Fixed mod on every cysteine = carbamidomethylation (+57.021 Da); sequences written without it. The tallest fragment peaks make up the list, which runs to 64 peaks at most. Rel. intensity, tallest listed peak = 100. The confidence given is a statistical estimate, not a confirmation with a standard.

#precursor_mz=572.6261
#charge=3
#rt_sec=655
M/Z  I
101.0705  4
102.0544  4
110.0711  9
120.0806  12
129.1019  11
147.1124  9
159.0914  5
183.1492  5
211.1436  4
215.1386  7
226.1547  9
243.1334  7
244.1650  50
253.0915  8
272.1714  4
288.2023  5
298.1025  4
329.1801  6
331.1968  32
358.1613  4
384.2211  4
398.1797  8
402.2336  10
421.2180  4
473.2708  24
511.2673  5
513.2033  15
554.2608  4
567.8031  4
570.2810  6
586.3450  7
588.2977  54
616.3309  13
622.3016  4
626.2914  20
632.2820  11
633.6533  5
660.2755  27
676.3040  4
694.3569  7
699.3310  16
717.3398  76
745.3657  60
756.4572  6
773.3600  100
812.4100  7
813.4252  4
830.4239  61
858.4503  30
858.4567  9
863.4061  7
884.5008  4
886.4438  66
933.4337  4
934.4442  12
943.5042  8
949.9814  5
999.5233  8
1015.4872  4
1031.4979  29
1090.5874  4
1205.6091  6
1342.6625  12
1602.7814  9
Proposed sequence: LPYHDFILEDAASPK
Est. probability: 0.99
Formula: C80H118N18O24
Calculated mass: 1714.8566 Da
Cleavages seen: 14 of 14
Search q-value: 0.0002
Order taken from the database: none
Labelled peaks: 147.1124 = y1+; 244.1650 = y2+; 331.1968 = y3+; 402.2336 = y4+; 473.2708 = y5+; 588.2977 = y6+; 717.3398 = y7+; 830.4239 = y8+; 943.5042 = y9+; 1205.6091 = y11+; 1342.6625 = y12+; 1602.7814 = y14+; 211.1436 = b2+; 511.2673 = b4+; 626.2914 = b5+; 773.3600 = b6+; 886.4438 = b7+; 999.5233 = b8+; 622.3016 = b10++; 129.1019 = y1-H2O+; 226.1547 = y2-H2O+; 384.2211 = y4-H2O+; 570.2810 = y6-H2O+; 699.3310 = y7-H2O+; 812.4100 = y8-H2O+; 183.1492 = a2+; 745.3657 = a6+; 858.4503 = a7+; 215.1386 = internal LE-CO; 243.1334 = internal LE; 253.0915 = internal HD; 358.1613 = internal LED; 398.1797 = internal PYH; 660.2755 = internal PYHDF; 102.0544 = immonium E; 110.0711 = immonium H; 120.0806 = immonium F

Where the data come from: The digestion used trypsin. What were the spectra measured on? Orbitrap Fusion Lumos.